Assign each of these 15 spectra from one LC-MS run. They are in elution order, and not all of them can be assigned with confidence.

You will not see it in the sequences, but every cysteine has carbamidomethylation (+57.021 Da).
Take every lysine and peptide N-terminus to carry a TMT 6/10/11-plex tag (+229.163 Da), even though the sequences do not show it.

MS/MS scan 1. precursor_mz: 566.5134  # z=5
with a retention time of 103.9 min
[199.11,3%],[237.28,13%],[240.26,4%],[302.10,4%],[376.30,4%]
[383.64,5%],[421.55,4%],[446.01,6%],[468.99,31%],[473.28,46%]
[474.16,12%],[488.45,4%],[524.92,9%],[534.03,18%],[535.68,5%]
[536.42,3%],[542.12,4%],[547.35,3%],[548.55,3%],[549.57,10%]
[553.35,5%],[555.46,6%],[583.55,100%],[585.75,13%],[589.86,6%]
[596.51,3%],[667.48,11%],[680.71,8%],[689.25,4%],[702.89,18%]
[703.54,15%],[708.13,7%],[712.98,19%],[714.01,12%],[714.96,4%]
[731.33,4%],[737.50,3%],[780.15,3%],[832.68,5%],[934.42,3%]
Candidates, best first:
- LKPAPTVPAAPSS[Phospho]PDATSEPK 0.65
- LKPAPTVPAAPS[Phospho]SPDATSEPK 0.10
- LKPAPTVPAAPSSPDAT[Phospho]SEPK 0.10
Positional isomers that this scan does not fully resolve.
Fragment matches for the first candidate:
mz,ion
376.30,y1 +K
473.28,y2 +P
237.28,y2++
689.25,y4 +SE
712.98,y11++
534.03,b6++
583.55,b7++ +V
667.48,b9++ +PA
702.89,b10++ +A
474.16,y2 M+1

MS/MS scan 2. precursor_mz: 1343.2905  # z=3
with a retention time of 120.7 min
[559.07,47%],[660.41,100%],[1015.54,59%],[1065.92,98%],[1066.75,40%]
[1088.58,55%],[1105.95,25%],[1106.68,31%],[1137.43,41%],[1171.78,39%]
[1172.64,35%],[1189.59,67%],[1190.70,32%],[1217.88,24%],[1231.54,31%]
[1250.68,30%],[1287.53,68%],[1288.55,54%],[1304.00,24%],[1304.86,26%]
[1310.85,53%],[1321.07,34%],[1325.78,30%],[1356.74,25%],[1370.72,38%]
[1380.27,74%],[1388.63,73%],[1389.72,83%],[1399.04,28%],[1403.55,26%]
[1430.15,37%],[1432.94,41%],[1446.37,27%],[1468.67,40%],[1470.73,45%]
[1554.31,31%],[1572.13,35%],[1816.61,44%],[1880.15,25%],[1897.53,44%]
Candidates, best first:
- SATPATDGSATPATDGSVT[Phospho]PATDGSITPATDGSVTPATDR isolated at M+1 0.45
- SATPATDGSATPATDGS[Phospho]VTPATDGSITPATDGSVTPATDR isolated at M+1 0.10
- SATPATDGSAT[Phospho]PATDGSVTPATDGSITPATDGSVTPATDR isolated at M+1 0.10
- SATPATDGSATPAT[Phospho]DGSVTPATDGSITPATDGSVTPATDR isolated at M+1 0.05
Positional isomers that this scan does not fully resolve.
Fragment matches for the first candidate:
mz,ion
559.07,y5
660.41,y6 +T
1287.53,y13
1388.63,y14 +T
1015.54,y21++
1105.95,y22++ +T[Phospho]
1088.58,b10
1189.59,b11 +T
1816.61,b18
1288.55,y13 M+1

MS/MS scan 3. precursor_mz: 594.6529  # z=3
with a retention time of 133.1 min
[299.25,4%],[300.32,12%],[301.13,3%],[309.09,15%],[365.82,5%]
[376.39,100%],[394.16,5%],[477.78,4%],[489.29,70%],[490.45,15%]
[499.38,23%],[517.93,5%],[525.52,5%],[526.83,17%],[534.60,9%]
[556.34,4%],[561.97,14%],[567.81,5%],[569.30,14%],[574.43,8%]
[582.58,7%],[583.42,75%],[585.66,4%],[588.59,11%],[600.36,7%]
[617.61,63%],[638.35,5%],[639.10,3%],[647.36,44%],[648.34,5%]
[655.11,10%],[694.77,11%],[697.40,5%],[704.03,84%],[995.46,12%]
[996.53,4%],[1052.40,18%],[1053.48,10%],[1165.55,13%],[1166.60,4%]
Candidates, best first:
- S[Phospho]SLPN[Deamidated]GEGLQLK 0.45
Fragment matches:
mz,ion
376.39,y1 +K
489.29,y2 +L
617.61,y3 +Q
365.82,y4++ +L
995.46,b7
1052.40,b8 +G
526.83,b8++
1165.55,b9 +L
583.42,b9++
647.36,b10++ +Q
704.03,b11++ +L
600.36,y3-NH3
499.38,b3-H3PO4
477.78,b8-H3PO4++
517.93,b8-H2O++
534.60,b9-H3PO4++
574.43,b9-H2O++
638.35,b10-H2O++
655.11,b11-H3PO4++
694.77,b11-H2O++
569.30,a3
561.97,prec-H3PO4+++
588.59,prec-H2O+++
490.45,y2 M+1
996.53,b7 M+1
1053.48,b8 M+1
1166.60,b9 M+1

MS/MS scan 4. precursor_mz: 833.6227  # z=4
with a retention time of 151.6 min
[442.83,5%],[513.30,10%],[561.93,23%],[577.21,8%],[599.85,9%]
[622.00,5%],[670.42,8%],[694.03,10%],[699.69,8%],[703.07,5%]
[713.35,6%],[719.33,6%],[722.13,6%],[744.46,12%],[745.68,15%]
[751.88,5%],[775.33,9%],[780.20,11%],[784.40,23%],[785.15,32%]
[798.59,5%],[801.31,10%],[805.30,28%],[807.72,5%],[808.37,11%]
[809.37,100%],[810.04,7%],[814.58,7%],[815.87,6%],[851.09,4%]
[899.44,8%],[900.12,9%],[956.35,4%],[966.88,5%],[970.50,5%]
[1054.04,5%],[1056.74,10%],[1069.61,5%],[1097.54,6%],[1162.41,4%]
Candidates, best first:
- ERS[Phospho]KT[Phospho]PPSNLS[Phospho]PIEDAS[Phospho]PTEELR 0.60
- ERSKT[Phospho]PPS[Phospho]NLS[Phospho]PIEDAS[Phospho]PTEELR 0.10
Positional isomers that this scan does not fully resolve.
Fragment matches for the first candidate:
mz,ion
744.46,y6
1097.54,y9 +DAS[Phospho]
1056.74,y18++
808.37,b9++
784.40,b15+++
442.83,y8-H3PO4++
810.04,y14-H3PO4++
561.93,b5-H3PO4++
815.87,b10-H3PO4++
899.44,b11-H3PO4++
1162.41,b16-H3PO4++
775.33,b16-H3PO4+++
809.37,prec-H3PO4++++

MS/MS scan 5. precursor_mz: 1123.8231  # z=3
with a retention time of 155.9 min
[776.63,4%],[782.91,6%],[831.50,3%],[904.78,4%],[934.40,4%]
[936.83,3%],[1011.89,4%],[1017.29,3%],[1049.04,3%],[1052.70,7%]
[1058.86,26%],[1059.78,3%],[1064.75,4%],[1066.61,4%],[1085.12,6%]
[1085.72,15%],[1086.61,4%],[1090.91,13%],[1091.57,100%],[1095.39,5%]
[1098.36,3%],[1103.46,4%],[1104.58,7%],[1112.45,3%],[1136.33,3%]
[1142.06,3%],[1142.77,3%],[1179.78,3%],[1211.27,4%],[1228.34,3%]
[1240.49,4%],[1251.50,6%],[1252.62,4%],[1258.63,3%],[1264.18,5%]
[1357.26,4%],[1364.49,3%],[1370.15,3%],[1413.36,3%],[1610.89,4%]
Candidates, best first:
- MGQAGS[Phospho]TISNS[Phospho]HAQPFDFPDDSQN[Deamidated]AK 0.35
- MGQAGS[Phospho]TISNS[Phospho]HAQPFDFPDDSQ[Deamidated]NAK 0.10
Fragment matches for the first candidate:
mz,ion
1104.58,y8
1251.50,y9 +F
1610.89,y12 +PFD
831.50,b14-H3PO4++
1413.36,b24-H3PO4++
1091.57,prec-H3PO4+++
1252.62,y9 M+1

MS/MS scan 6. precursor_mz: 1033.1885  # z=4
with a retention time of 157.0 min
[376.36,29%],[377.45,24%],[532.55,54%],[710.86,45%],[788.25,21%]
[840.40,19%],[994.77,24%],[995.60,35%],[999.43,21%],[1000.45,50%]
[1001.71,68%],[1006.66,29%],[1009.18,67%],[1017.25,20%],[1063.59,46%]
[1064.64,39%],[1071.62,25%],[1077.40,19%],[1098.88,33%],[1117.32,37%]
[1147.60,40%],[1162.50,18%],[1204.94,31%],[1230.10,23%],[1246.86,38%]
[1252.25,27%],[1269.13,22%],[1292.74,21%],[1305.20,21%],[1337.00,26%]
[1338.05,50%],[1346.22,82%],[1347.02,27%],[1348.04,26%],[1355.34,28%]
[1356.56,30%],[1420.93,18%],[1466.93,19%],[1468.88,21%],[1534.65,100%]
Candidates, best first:
- GPSSQEDESGGLEDS[Phospho]PDRGACST[Phospho]PEMPQFESVK isolated at M+1 0.10
- GPSS[Phospho]QEDESGGLEDS[Phospho]PDRGACSTPEMPQFESVK isolated at M+1 0.05
- GPS[Phospho]SQEDESGGLEDS[Phospho]PDRGACSTPEMPQFESVK isolated at M+1 0.05
- GPS[Phospho]S[Phospho]Q[Deamidated]EDESGGLEDSPDRGACSTPEMPQFESVK 0.05
Fragment matches for the first candidate:
mz,ion
376.36,y1 +K
1063.59,y7
532.55,y7++
1420.93,y10 +PEM
710.86,y10++
1077.40,b18++
1355.34,b23++
1305.20,y20-H2O++
1356.56,b12-NH3
1346.22,b23-H2O++
1064.64,y7 M+1

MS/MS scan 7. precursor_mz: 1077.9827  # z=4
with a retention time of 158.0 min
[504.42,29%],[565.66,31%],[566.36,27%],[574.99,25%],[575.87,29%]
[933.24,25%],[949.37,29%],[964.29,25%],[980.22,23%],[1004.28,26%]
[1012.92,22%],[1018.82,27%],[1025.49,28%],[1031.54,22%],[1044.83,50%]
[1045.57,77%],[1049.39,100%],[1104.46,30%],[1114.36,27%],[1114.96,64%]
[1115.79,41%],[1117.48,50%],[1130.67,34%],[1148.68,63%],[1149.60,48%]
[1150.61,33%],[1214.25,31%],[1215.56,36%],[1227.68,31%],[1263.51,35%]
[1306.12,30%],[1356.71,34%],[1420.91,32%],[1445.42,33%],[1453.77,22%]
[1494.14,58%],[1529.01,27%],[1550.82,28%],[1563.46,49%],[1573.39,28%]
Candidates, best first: not identified

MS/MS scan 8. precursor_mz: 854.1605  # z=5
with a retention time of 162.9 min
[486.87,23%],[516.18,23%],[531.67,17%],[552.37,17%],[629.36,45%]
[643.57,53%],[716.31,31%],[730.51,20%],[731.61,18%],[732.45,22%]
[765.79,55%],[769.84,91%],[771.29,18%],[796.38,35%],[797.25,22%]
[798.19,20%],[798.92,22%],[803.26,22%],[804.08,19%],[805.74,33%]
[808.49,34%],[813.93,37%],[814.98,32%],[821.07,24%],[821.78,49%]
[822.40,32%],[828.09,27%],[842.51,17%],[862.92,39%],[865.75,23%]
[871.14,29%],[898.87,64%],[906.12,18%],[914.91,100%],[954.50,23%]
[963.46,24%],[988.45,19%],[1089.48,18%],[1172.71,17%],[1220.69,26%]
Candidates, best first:
- AASGITNQMS[Phospho]IDELSPCEEEAPSSPAEDEHNQN[Deamidated]GNLD 0.50
- AASGITNQMS[Phospho]IDELSPCEEEAPSSPAEDEHN[Deamidated]QNGNLD 0.10
- AASGITNQMS[Phospho]IDELSPCEEEAPSSPAEDEHNQNGN[Deamidated]LD 0.10
- AASGITN[Deamidated]QMS[Phospho]IDELSPCEEEAPSSPAEDEHNQNGNLD 0.10
Fragment matches for the first candidate:
mz,ion
862.92,y16++
1220.69,y22++
629.36,b5
730.51,b6 +T
486.87,b8++ +NQ
871.14,b14++
516.18,b4 or y5-NH3
954.50,b8-H2O or y18-NH3++

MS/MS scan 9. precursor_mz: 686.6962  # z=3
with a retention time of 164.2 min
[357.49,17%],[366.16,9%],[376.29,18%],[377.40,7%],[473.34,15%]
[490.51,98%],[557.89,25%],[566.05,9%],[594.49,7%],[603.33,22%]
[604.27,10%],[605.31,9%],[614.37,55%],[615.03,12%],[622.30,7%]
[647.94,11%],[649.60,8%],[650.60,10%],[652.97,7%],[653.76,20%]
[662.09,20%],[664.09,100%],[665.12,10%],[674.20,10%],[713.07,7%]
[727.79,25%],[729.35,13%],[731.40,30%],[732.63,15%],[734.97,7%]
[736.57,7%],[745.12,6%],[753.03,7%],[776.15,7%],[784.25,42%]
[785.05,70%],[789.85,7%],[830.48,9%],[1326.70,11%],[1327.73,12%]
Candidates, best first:
- FDTT[Phospho]PNELVQLNK isolated at M+1 0.80
- FDT[Phospho]TPNELVQLNK isolated at M+1 0.20
Positional isomers that this scan does not fully resolve.
Fragment matches for the first candidate:
mz,ion
376.29,y1 +K
490.51,y2 +N
603.33,y3 +L
731.40,y4 +Q
366.16,y4++
830.48,y5 +V
557.89,b7++
614.37,b8++ +L
1326.70,b9 +V
664.09,b9++
727.79,b10++ +Q
784.25,b11++ +L
473.34,y2-NH3
615.03,b9-H3PO4++
653.76,prec-H3PO4+++
604.27,y3 M+1

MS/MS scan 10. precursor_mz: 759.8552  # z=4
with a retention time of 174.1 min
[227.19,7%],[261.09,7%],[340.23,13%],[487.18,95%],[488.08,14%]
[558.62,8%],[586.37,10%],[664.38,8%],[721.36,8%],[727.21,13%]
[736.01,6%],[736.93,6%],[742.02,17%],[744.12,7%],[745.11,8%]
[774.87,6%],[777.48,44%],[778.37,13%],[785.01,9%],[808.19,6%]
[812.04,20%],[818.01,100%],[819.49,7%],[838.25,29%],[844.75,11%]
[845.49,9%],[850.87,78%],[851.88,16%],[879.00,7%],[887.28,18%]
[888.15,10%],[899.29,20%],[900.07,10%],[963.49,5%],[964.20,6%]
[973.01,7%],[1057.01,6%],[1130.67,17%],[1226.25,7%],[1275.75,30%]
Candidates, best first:
- FAESLPSDEEGENYS[Phospho]KEVPEIE 0.60
- FAESLPSDEEGENY[Phospho]SKEVPEIE 0.25
Positional isomers that this scan does not fully resolve.
Fragment matches for the first candidate:
mz,ion
261.09,y2 +IE
487.18,y4 +PE
586.37,y5 +V
1130.67,y17++
664.38,b4
777.48,b5 +L
818.01,b13++
899.29,b14++ +Y
1226.25,b17++ +S[Phospho]KE
1275.75,b18++ +V
488.08,y4 M+1
778.37,b5 M+1

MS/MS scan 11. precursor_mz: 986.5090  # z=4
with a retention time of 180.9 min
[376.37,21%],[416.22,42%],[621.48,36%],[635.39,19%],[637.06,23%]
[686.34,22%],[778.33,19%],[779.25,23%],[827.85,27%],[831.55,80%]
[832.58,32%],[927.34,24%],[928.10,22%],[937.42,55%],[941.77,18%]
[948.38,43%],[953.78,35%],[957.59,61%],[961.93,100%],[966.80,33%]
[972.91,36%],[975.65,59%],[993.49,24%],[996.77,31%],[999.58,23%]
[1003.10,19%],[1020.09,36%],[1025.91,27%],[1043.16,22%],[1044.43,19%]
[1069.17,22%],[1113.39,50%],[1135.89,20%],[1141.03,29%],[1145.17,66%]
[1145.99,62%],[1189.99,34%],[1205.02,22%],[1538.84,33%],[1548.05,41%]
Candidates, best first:
- RAS[Phospho]AGPVPGAVVIAEGLHPSLPSPTGN[Deamidated]S[Phospho]TPLGTSK isolated at M+1 0.50
- RAS[Phospho]AGPVPGAVVIAEGLHPSLPS[Phospho]PTGNSTPLGTSK isolated at M+2 0.25
- RAS[Phospho]AGPVPGAVVIAEGLHPSLPSPTGNST[Phospho]PLGTSK isolated at M+2 0.05
- RAS[Phospho]AGPVPGAVVIAEGLHPS[Phospho]LPSPTGNSTPLGTSK isolated at M+2 0.05
Fragment matches for the first candidate:
mz,ion
376.37,y1 +K
621.48,y4 +GTS
831.55,y6 +PL
827.85,y14++
1044.43,y18++
966.80,y27+++
948.38,b7
637.06,b11++
996.77,b18++
1189.99,b34+++
416.22,y6++ or b6-H2O++
686.34,b12++ or y12-H3PO4++
778.33,b14++ or y14-H3PO4++
927.34,y17-H3PO4++ or y16++
961.93,prec-H3PO4++++
832.58,y6 M+1

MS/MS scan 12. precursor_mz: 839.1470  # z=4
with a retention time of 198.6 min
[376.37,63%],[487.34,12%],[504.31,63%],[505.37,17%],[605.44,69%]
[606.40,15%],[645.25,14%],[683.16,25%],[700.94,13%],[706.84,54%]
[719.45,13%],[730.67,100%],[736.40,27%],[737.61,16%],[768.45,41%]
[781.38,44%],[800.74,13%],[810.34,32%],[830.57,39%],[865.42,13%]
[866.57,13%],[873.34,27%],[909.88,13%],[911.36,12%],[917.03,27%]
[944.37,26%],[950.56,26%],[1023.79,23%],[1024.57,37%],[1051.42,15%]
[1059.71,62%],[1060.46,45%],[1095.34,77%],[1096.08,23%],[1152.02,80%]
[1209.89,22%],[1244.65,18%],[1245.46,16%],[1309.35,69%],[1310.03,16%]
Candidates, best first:
- SEPSS[Phospho]PDHGSSAIEQDLAALDAEMTQK isolated at M+1 0.60
- SEPS[Phospho]SPDHGSSAIEQDLAALDAEMTQK isolated at M+1 0.15
- S[Phospho]EPSSPDHGSSAIEQDLAALDAEMTQK isolated at M+1 0.05
Positional isomers that this scan does not fully resolve.
Fragment matches for the first candidate:
mz,ion
376.37,y1 +K
504.31,y2 +Q
605.44,y3 +T
736.40,y4 +M
865.42,y5 +E
1051.42,y7 +DA
781.38,b13++
909.88,b15++ +EQ
1059.71,b18++ +DLA
1095.34,b19++ +A
1152.02,b20++ +L
1244.65,b22++ +DA
1309.35,b23++ +E
487.34,y2-NH3
719.45,y4-NH3
911.36,b7-H3PO4
1023.79,b17++ or y17-NH3++
505.37,y2 M+1
606.40,y3 M+1

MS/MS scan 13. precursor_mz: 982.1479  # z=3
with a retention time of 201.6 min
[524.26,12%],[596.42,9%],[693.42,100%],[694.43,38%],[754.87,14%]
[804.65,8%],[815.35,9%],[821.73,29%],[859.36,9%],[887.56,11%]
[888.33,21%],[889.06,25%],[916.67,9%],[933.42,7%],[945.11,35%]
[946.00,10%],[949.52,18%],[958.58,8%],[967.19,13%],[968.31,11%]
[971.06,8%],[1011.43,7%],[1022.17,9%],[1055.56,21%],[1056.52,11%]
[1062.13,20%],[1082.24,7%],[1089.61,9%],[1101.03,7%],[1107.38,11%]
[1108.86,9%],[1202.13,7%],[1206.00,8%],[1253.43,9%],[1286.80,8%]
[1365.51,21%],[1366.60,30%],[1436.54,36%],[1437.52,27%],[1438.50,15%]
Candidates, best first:
- TFCGT[Phospho]PDYIAPEIIAYQPYGK isolated at M+2 0.35
- TFCGTPDY[Phospho]IAPEIIAYQ[Deamidated]PYGK isolated at M+1 0.10
- TFCGTPDY[Phospho]IAPEIIAYQPYGK isolated at M+2 0.05
Fragment matches for the first candidate:
mz,ion
596.42,y3 +YGK
693.42,y4 +P
1055.56,y7 +AYQ
754.87,y11++
888.33,b13++
971.06,b15-H2O++
694.43,y4 M+1
1056.52,y7 M+1

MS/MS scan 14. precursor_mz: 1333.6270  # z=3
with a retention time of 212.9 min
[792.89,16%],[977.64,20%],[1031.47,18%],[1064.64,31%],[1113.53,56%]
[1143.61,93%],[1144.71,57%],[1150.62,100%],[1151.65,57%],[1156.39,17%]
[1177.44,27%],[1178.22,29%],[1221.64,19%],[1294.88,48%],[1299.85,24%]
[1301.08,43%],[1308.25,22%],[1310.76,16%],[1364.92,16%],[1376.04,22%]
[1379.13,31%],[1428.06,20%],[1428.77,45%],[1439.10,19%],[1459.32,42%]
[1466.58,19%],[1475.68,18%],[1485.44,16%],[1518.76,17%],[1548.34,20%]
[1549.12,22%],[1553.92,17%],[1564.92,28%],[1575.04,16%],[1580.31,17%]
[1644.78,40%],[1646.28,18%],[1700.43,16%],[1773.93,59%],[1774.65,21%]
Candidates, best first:
- EGSLGDELLPLGYAEPEPQEGAS[Phospho]AGAPS[Phospho]PTLELASR isolated at M+1 0.25
- EGSLGDELLPLGYAEPEPQEGAS[Phospho]AGAPSPTLELAS[Phospho]R isolated at M+1 0.10
- EGSLGDELLPLGY[Phospho]AEPEPQEGASAGAPS[Phospho]PTLELASR isolated at M+1 0.05
Positional isomers that this scan does not fully resolve.
Fragment matches for the first candidate:
mz,ion
1150.62,y10
1221.64,y11 +A
1644.78,y16
1064.64,y20++
1294.88,y24++
1428.06,y27++ +PLG
1143.61,b9
1475.68,y28-H2O++
1376.04,b26-H3PO4++
1177.44,y22++ or b20++
1379.13,y27-H3PO4++ or y26++
1773.93,b15 or y17
1301.08,prec-H3PO4+++
1144.71,b9 M+1
1151.65,y10 M+1

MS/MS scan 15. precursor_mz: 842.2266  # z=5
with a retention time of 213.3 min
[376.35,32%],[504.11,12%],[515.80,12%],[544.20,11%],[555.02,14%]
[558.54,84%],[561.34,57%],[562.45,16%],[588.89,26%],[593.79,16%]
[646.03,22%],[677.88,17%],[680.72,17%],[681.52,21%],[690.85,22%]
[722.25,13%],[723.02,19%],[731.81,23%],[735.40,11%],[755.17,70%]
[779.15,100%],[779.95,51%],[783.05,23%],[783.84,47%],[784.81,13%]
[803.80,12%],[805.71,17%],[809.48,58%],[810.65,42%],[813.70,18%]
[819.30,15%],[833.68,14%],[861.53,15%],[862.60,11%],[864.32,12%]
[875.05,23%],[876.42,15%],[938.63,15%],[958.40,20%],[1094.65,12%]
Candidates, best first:
- FFVSVPGNVLATLN[Deamidated]GSVLDSPS[Phospho]EGPGPAAPAADAEGQK isolated at M+1 0.60
- FFVSVPGN[Deamidated]VLATLNGSVLDSPS[Phospho]EGPGPAAPAADAEGQK isolated at M+1 0.15
- FFVSVPGNVLATLNGSVLDS[Phospho]PSEGPGPAAPAADAEGQK isolated at M+2 0.05
Fragment matches for the first candidate:
mz,ion
376.35,y1 +K
561.34,y3 +GQ
876.42,y6 +DAE
558.54,y9++ +PAA
677.88,y12++ +PAA
755.17,y14++ +PG
783.84,y15++ +G
809.48,b5
562.45,y3 M+1

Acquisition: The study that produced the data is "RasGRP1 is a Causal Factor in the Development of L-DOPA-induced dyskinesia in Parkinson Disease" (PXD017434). This one is from Mus musculus. Peptides were generated by digestion with trypsin. Mass spectrometer: Orbitrap Fusion. Fragmentation method: CID. MS2 resolution: low (0.5 m/z tolerance).